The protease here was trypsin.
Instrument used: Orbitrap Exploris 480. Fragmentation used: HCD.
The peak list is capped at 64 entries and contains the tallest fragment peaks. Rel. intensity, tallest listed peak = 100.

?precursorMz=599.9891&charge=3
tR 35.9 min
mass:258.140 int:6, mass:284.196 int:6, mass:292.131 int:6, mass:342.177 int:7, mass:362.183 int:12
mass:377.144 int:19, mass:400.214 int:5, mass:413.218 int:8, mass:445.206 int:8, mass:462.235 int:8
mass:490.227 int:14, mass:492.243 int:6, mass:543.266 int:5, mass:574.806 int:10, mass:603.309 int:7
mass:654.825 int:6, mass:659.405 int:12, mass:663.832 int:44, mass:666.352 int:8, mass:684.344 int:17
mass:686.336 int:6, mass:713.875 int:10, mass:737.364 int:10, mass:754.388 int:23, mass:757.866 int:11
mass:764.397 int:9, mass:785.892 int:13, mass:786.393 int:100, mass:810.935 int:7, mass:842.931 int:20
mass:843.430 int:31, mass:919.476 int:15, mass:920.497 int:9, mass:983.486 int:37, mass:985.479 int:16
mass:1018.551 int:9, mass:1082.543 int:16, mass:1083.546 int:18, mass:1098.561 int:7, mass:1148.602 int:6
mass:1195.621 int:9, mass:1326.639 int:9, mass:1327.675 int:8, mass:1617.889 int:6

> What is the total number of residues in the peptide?
Residue count: 16.

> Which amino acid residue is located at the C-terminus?
That is lysine (K).

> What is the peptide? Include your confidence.
ILGFGDIVGLM(+15.99)KDFEK
How sure: 99%
Not ruled out: none

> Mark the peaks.
y14 2+ (786.39) | y8 (983.49) | y15 2+ isotope (843.43) | y14-CH4SO 2+ (754.39) | y15 2+ (842.93) | internal GFGD (377.14) | y9 isotope (1083.55) | y12 2+ (684.34) | y9 (1082.54) | y13 2+ (757.87) | y9-CH4SO (1018.55) | y10 (1195.62) | y5 (666.35) | b6 (603.31) | y15-CH4SO 2+ (810.94) | y8 2+ (492.24) | b3 (284.20) | y2-H2O (258.14)